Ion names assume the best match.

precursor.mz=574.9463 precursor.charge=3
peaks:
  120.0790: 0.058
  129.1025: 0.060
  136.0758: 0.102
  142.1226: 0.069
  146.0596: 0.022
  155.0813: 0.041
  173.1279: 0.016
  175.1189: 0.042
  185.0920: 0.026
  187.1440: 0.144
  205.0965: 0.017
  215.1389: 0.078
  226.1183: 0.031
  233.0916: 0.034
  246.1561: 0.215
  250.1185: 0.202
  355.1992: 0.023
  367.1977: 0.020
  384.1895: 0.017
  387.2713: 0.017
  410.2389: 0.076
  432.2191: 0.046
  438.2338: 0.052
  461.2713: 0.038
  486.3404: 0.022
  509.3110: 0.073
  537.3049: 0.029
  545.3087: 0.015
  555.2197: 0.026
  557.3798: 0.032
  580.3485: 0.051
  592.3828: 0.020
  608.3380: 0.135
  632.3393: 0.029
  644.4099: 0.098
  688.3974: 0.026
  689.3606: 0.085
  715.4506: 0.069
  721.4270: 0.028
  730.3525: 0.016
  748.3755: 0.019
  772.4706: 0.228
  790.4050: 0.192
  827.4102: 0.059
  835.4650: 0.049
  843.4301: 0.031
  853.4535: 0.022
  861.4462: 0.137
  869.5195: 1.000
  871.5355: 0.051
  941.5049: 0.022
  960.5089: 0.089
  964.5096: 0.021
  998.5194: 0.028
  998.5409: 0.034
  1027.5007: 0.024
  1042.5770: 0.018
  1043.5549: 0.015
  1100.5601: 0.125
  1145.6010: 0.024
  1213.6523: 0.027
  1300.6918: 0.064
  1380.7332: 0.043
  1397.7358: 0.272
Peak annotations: 175.1189 y1 +R, 730.3525 y6, 827.4102 y7 +P, 1027.5007 y9 +AE, 155.0813 b2 +GP, 384.1895 b7^2, 120.0790 immonium F, 136.0758 immonium Y
Peptide: GPQLYHAEPSGTFYR
Reliability: 90%
PTMs: none
Theoretical neutral mass: 1721.8162 Da
Error: +0.5 ppm
Explained intensity: 8%
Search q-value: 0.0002
Source protein: Proteasome subunit alpha type (PUP2, Q59PZ1)
Residues: 152-166
Neutral mass: 1721.817 Da
Likely interfering peptide: NYPGASAVLVR, 2+, precursor 573.82. Ions: 387.2713 y3, 486.3404 y4, 557.3798 y5, 644.4099 y6, 715.4506 y7, 772.4706 y8, 869.5195 y9

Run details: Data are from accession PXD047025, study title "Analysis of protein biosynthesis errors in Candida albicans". The sample derives from Candida albicans. Experimental condition: strain: T0; genotype: wild type; material: cells; medium: YPD; time: exponential phase (OD 1.0-1.5). Protein digestion was performed with trypsin. The instrument was Q Exactive.